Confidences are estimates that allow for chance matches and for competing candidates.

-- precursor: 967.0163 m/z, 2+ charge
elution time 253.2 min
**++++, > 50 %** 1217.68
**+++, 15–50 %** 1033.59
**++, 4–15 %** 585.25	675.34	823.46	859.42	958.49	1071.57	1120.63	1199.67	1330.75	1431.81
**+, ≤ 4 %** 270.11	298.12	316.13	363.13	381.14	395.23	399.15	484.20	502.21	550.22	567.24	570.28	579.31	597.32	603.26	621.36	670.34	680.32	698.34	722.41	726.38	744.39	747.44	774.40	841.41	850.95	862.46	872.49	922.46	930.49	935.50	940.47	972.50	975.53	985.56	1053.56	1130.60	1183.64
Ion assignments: 395.23 internal-IPSP, 484.20 b5-H2O, 502.21 b5, 585.25 b6-H2O, 597.32 internal-PSPLTT, 603.26 b6, 621.36 y5, 675.34 internal-PLTTFD, 698.34 b7-H2O, 722.41 y6, 823.46 y7, 958.49 precursor-NH3++, 1033.59 y9, 1120.63 y10, 1199.67 y11-H2O, 1217.68 y11, 1330.75 y12, 1431.81 y13
Rank 1: SVEGETIPSPLTTFDVLK
Reliability: fairly high, 90%
PTMs: none | Chemical formula: C87H141N19O30 | Monoisotopic mass: 1932.0092 Da | Mass error: +4.6 ppm | Intensity explained: 70% | Bonds covered: 8 of 17 | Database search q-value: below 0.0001 | Source protein: Thioredoxin domain-containing protein (BN1205_004650, B9PPS0) | Protein positions: 233-250 | Protein's organism: Toxoplasma gondii | Neutral mass: 1932.018 Da | Order taken from the database: S1-E5, P10-L11, F14-K18

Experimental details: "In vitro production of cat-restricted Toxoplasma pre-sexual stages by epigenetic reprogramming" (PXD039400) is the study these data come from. The study's record names Homo sapiens and Toxoplasma gondii RH. Recorded for this sample: strain: RH AP2XII-1 mAID / AP2XI-2 mAID; material: infected human foreskin fibroblast cells; genotype: AP2XII-1 and AP2XI-2 conditional double knockdown (auxin-inducible degron); treatment: indole-3-acetic acid (AP2 depletion); time: 48 h; medium: DMEM with 10% fetal bovine serum. Digestion protease: trypsin. MS/MS acquired on Q Exactive HF.